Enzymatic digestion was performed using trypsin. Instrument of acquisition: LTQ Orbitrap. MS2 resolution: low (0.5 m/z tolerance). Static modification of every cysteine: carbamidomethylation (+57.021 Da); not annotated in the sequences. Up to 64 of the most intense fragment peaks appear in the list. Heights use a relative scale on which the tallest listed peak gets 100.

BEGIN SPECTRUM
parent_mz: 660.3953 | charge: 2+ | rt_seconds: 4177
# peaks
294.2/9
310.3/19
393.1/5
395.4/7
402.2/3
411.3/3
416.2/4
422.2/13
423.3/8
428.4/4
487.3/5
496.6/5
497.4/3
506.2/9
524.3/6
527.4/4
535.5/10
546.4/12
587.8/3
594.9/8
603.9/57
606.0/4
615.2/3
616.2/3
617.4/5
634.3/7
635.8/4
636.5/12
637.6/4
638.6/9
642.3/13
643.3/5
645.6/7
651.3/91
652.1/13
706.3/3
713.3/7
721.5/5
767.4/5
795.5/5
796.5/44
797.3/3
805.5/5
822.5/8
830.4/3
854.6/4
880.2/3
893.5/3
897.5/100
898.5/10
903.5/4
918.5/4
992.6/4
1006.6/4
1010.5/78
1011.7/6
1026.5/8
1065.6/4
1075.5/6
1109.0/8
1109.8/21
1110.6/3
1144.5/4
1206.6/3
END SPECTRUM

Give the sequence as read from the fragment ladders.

The precursor appears at m/z 660.3953 with charge 2+; its neutral mass is 1318.776 Da.

Reading from the C-terminal end, the y series starts at water plus a proton (19.018):
y2 294.2: +275.2 = tentatively C(+57.02) + D, or F + K/Q, or K/Q + M(+15.99), order unknown
y3 422.2: +128.0 = K/Q
y4 535.5: +113.3 = L/I
y5 636.5: +101.0 = T
y6 796.5: +160.0 = C(+57.02)
y7 897.5: +101.0 = T
y8 1010.5: +113.0 = L/I
y9 1109.8: +99.3 = V
Final y -> MH+: 210.0 = tentatively L/I + P, order unknown

b series, N-terminal end first, starting from the mass of a proton (1.007):
b ion 310.3: +309.3 = residues not identified by this step
b ion 524.3: +214.0 = tentatively D + V, or L/I + T, order unknown
b ion 1026.5: +502.2 = residues not identified by this step
What is left from the last b ion to MH+ less water: 275.3 = tentatively C(+57.02) + D, or F + K/Q, or K/Q + M(+15.99), order unknown

These singly charged ions give only part of the sequence: {210.0}VLTCTL(K/Q){275.2}. Each L may be isoleucine.

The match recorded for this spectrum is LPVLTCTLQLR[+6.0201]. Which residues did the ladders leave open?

210.0 = LP (calculated 210.137)
275.2 = LR[+6.0201] (calculated 275.205)
Calculated mass 1318.774 Da; observed 1318.776 Da.

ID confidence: near certain, 99%
Fragment ions: 294.2 [y2], 422.2 [y3], 535.5 [y4], 636.5 [y5], 796.5 [y6], 897.5 [y7], 1010.5 [y8], 1109.8 [y9], 603.9 [y10^2], 310.3 [b3], 524.3 [b5], 1026.5 [b9], 992.6 [y8-H2O], 546.4 [y9-H2O^2], 767.4 [b7-H2O], 395.4 [a4], 506.2 [y8^2 or b5-H2O], 651.3 [parent-H2O^2], 637.6 [y5 isotope], 797.3 [y6 isotope], 1110.6 [y9 isotope]